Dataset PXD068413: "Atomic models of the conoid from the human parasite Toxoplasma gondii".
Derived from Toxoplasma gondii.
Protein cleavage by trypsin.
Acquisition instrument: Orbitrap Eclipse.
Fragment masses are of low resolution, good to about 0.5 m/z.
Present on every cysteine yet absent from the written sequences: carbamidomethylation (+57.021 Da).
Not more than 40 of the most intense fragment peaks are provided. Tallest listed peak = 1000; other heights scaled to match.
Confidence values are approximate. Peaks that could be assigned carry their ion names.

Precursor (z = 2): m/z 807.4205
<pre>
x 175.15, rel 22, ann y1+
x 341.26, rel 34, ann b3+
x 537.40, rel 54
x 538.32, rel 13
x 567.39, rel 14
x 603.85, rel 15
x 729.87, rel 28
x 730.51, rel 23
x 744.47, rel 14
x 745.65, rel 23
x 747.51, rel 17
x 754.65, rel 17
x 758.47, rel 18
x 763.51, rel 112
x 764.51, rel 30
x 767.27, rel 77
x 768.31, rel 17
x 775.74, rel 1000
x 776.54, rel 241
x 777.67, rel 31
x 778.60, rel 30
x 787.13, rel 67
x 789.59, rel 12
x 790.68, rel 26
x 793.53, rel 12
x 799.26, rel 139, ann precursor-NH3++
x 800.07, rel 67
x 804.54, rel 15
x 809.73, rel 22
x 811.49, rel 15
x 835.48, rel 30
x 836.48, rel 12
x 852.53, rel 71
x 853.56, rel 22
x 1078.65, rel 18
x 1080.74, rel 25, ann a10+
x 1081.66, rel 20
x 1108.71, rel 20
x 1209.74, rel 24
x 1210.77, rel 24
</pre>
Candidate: LARPEVHPAHPM(ox)SR
Confidence: 0.90
Elemental formula: C69H112N24O19S
Monoisotopic mass: 1612.8256 Da
Bonds covered: 2 of 13
From protein: Uncharacterized protein (TGME49_257300, S8GBP5)
Protein's organism: Toxoplasma gondii
Order not shown by the fragments: L1-R3, P4-S13